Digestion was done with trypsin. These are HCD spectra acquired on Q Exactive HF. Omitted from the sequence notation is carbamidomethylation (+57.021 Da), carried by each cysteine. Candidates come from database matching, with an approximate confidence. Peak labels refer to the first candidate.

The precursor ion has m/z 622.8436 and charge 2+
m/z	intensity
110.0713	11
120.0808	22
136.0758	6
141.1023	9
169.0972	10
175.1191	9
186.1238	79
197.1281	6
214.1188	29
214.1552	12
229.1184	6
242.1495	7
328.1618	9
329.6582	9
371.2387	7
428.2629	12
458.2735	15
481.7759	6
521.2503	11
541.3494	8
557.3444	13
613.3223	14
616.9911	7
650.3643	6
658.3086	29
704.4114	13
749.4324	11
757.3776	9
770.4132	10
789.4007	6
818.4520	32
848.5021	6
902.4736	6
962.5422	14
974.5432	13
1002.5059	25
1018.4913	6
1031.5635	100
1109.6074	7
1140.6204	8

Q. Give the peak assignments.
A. Imm-F = 120.0808; y1 = 175.1191; a2 = 186.1238; internal PV = 197.1281; b2 = 214.1188; b4 = 328.1618; y3 = 371.2387; y4 = 458.2735; y5 = 557.3444; y6 = 704.4114; y7 = 818.4520; y9 = 974.5432; y10 = 1031.5635

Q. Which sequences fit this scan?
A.
- NVGGVNFVSPVR (prob. 0.99)
Probably co-isolated: QITMNDLPVGR (2+), giving b2 = 242.1495; y4 = 428.2629; y5 = 541.3494; y7 = 770.4132; y9 = 1002.5059